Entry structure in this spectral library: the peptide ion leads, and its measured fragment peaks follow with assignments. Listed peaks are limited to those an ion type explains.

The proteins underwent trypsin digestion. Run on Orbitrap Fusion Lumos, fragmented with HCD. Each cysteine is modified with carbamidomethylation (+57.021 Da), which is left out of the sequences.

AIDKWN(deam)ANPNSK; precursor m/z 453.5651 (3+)
129.103  70 (y1-H2O)
130.087  9 (y1-NH3)
147.114  20 (y1)
157.135  100 (a2)
159.092  12 (immonium W)
185.130  12 (b2)
212.104  15 (internal NP)
223.125  5 (y4++)
234.147  21 (y2)
244.131  29 (internal DK)
283.143  8 (internal ANP)
299.137  9 (internal PNS)
300.156  5 (b3)
331.164  6 (y3-NH3)
348.192  7 (y3)
427.231  7 (y4-H2O)
428.218  14 (y4-NH3)
430.213  18 (internal DKW)
445.244  86 (y4)
457.217  7 (y8-H2O++)
545.238  12 (internal DKWN(deam))
559.287  18 (y5)
587.784  10 (y10++)
630.328  20 (y6)
635.312  6 (y11-H2O++)
728.325  5 (y7-NH3)
729.363  12 (b6)
745.357  46 (y7)
914.408  7 (y8-NH3)
931.439  44 (y8)
Assignment confidence: 99%

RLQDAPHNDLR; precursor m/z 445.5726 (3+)
110.072  16 (immonium H)
158.094  7 (y1-NH3)
175.120  33 (y1)
270.195  13 (b2)
288.205  89 (y2)
327.672  15 (y5++)
367.140  12 (internal HND)
376.199  16 (y6++)
403.231  8 (y3)
409.721  10 (b7++)
496.259  16 (b4-NH3)
513.283  100 (b4)
517.275  35 (y4)
524.253  9 (b9++)
584.324  53 (b5)
654.342  20 (y5)
751.392  17 (y6)
Assignment confidence: 99%

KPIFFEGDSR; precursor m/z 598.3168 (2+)
102.056  13 (immonium E)
120.082  21 (immonium F)
175.120  19 (y1)
226.157  9 (b2)
262.153  78 (y2)
321.231  21 (b3-H2O)
339.242  11 (b3)
358.214  10 (internal PIF)
434.203  13 (y4)
534.267  12 (y9++)
563.244  12 (y5)
589.314  18 (p-H2O++)
589.806  13 (p-NH3++)
710.315  31 (y6)
857.387  100 (y7)
934.467  16 (b8)
970.472  52 (y8)
1067.524  98 (y9)
Assignment confidence: 99%